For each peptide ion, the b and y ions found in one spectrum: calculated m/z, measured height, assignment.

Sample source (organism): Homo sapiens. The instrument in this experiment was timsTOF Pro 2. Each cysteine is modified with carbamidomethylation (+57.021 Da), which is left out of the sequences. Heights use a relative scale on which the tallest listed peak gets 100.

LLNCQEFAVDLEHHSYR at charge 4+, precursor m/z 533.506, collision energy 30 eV
227.18 (Intensität 45) b2
350.17 (Intensität 47) y5 2+
425.21 (Intensität 56) y3
471.23 (Intensität 37) y7 2+
501.25 (Intensität 10) b4
528.75 (Intensität 87) y8 2+
562.27 (Intensität 56) y4
578.28 (Intensität 100) y9 2+
613.80 (Intensität 67) y10 2+
629.31 (Intensität 22) b5
687.33 (Intensität 54) y11 2+
699.33 (Intensität 90) y5
758.35 (Intensität 51) b6
815.88 (Intensität 36) y13 2+
828.37 (Intensität 37) y6
905.42 (Intensität 33) b7
941.46 (Intensität 38) y7
976.46 (Intensität 17) b8
1056.49 (Intensität 30) y8
1226.59 (Intensität 25) y10

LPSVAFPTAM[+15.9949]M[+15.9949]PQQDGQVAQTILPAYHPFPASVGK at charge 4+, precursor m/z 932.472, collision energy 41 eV
397.24 (Intensität 100) b4
468.28 (Intensität 72) b5
558.32 (Intensität 43) y6
587.31 (Intensität 67) y11 2+
615.35 (Intensität 61) b6
635.83 (Intensität 43) y12 2+
802.45 (Intensität 72) y8
813.45 (Intensität 33) b8
863.47 (Intensität 48) y16 2+
898.99 (Intensität 71) y17 2+
939.50 (Intensität 56) y9
948.52 (Intensität 35) y18 2+
1041.06 (Intensität 41) y20 2+
1173.61 (Intensität 68) y11
1178.56 (Intensität 5) b11
1226.63 (Intensität 56) y23 2+
1270.66 (Intensität 56) y12
1275.16 (Intensität 63) y24 2+
1383.74 (Intensität 5) y13

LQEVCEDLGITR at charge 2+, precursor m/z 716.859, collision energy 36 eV
242.15 (Intensität 51) b2
371.19 (Intensität 100) b3
674.38 (Intensität 53) y6
1062.52 (Intensität 33) y9
1157.55 (Intensität 66) b10
1191.57 (Intensität 65) y10

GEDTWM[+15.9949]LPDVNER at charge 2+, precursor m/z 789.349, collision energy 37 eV
403.15 (Intensität 100) b4
418.20 (Intensität 46) y3
517.27 (Intensität 80) y4
589.23 (Intensität 59) b5
729.35 (Intensität 45) y6
736.26 (Intensität 70) b6
842.44 (Intensität 48) y7
849.34 (Intensität 80) b7
989.47 (Intensität 58) y8
1175.55 (Intensität 45) y9

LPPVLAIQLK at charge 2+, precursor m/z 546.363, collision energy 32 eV
260.20 (Intensität 75) y2
388.26 (Intensität 69) y3
501.34 (Intensität 53) y4
572.38 (Intensität 49) y5
591.39 (Intensität 100) b6
685.46 (Intensität 54) y6
784.53 (Intensität 11) y7
881.58 (Intensität 65) y8

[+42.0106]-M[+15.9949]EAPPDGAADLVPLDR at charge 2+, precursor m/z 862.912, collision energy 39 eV
319.10 (Intensität 61) b2
390.13 (Intensität 31) b3
487.19 (Intensität 47) b4
500.28 (Intensität 100) y4
599.35 (Intensität 20) y5
712.44 (Intensität 28) y6
827.32 (Intensität 24) b8
827.46 (Intensität 21) y7
898.50 (Intensität 16) y8
969.54 (Intensität 19) y9
1013.39 (Intensität 37) b10
1026.56 (Intensität 34) y10
1225.54 (Intensität 23) b12
1238.64 (Intensität 25) y12
1335.69 (Intensität 23) y13

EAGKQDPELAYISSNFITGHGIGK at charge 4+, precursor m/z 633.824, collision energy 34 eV
317.22 (Intensität 53) y3
374.24 (Intensität 39) y4
484.74 (Intensität 55) b9 2+
511.30 (Intensität 59) y5
520.26 (Intensität 80) b10 2+
565.80 (Intensität 100) y11 2+
568.32 (Intensität 83) y6
601.79 (Intensität 15) b11 2+
609.32 (Intensität 80) y12 2+
629.29 (Intensität 49) b6
665.86 (Intensität 52) y13 2+
669.37 (Intensität 60) y7
726.34 (Intensität 45) b7
747.39 (Intensität 60) y14 2+
782.45 (Intensität 86) y8
782.91 (Intensität 44) y15 2+
839.45 (Intensität 62) y16 2+
855.38 (Intensität 51) b8
929.52 (Intensität 4) y9
968.47 (Intensität 18) b9
1039.51 (Intensität 41) b10
1043.56 (Intensität 18) y10
1130.60 (Intensität 38) y11
1217.63 (Intensität 46) y12